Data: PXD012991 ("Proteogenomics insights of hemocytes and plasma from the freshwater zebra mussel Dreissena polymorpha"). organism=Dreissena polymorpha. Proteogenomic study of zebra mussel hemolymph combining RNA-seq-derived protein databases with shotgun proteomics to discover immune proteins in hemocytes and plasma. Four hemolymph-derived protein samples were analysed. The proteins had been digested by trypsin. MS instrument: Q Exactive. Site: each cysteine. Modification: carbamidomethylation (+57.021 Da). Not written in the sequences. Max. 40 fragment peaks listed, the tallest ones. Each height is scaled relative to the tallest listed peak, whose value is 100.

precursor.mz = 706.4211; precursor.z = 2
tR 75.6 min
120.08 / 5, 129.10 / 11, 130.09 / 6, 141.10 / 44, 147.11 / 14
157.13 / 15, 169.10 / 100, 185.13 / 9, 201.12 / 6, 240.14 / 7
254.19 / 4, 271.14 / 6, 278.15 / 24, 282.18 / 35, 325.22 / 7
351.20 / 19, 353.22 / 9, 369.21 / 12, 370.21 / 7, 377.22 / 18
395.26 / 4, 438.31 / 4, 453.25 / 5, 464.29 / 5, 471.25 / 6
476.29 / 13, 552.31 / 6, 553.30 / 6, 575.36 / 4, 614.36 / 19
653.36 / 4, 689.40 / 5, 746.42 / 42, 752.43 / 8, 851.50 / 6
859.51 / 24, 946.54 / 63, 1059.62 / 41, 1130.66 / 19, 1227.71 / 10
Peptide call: LAPALSLGNVVVMK 99%
Formula: C64H114N16O17S
Calculated monoisotopic mass: 1410.8269 Da
Precursor mass error: +0.6 ppm
Intensity explained: 88%
Bond coverage: 12 of 13
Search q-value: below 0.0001
Order not shown by the fragments: L1-A2
Peak annotations: y_1-18 at 129.10 | y_1-17 at 130.09 | internal AP-28 at 141.10 | y_1 at 147.11 | a_2 at 157.13 | internal AP at 169.10 | b_2 at 185.13 | internal LS at 201.12 | internal APA at 240.14 | a_3 at 254.19 | internal GNV at 271.14 | y_2 at 278.15 | b_3 at 282.18 | a_4 at 325.22 | b_4 at 353.22 | internal PALS at 369.21 | internal GNVV at 370.21 | y_3 at 377.22 | y_4 at 476.29 | y_5 at 575.36 | y_12^2 at 614.36 | y_6 at 689.40 | y_7 at 746.42 | y_8 at 859.51 | y_9 at 946.54 | y_10 at 1059.62 | y_11 at 1130.66 | y_12 at 1227.71